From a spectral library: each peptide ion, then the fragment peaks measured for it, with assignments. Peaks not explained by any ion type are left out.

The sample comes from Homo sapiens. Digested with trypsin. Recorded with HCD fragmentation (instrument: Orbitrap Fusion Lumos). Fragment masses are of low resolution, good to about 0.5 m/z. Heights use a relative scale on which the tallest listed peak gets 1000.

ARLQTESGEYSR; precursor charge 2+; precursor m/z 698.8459
```text
136.03 [66] "Imm-Y"
175.06 [341] "y1"
211.06 [212] "b2-17"
228.06 [80] "b2"
245.13 [89] "y2-17"
262.03 [63] "y2"
324.14 [63] "b3-17"
408.16 [86] "y3-17"
425.10 [140] "y3"
611.42 [130] "y5"
681.42 [414] "b6-18"
690.01 [1000] "precursor-18^2"
827.37 [89] "y7"
843.30 [55] "b8"
928.40 [204] "y8"
929.37 [57] "y8 13C"
944.48 [63] "a9"
972.47 [347] "b9"
973.54 [84] "b9 13C"
1056.44 [121] "y9"
1135.57 [91] "b10"
1169.61 [265] "y10"
1170.50 [59] "y10 13C"
1194.67 [62] "a11"
1222.65 [89] "b11"
1223.68 [86] "b11 13C"
```
Confidence: almost certain